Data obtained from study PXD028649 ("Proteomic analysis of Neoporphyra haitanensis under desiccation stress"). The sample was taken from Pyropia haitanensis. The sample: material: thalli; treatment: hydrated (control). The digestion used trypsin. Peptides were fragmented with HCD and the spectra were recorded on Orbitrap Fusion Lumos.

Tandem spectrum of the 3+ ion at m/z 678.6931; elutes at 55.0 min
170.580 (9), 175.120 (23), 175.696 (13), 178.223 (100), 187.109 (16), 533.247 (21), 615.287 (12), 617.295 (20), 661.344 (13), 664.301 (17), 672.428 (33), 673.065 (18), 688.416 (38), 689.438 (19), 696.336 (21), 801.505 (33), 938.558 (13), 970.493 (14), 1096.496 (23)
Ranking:
1. (pyro)-QLGHNYIGTEHLLMGLVR (confidence 0.90)
Modifications: cyclisation to pyroglutamate on the N-terminus; Molecular formula: C91H144N26O25S; Calculated monoisotopic mass: 2033.0517 Da; Precursor mass error: +2.9 ppm; Matched intensity: 38%; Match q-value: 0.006; Observed mass: 2033.057 Da
Fragment matches:
170.580 9 unknown
175.120 23 y1
175.696 13 unknown
178.223 100 unknown
187.109 16 unknown
533.247 21 b5
615.287 12 unknown
617.295 20 b11++
661.344 13 unknown
664.301 17 unknown
672.428 33 unknown
673.065 18 unknown
688.416 38 y6
689.438 19 unknown
696.336 21 unknown
801.505 33 y7
938.558 13 y8
970.493 14 unknown
1096.496 23 b10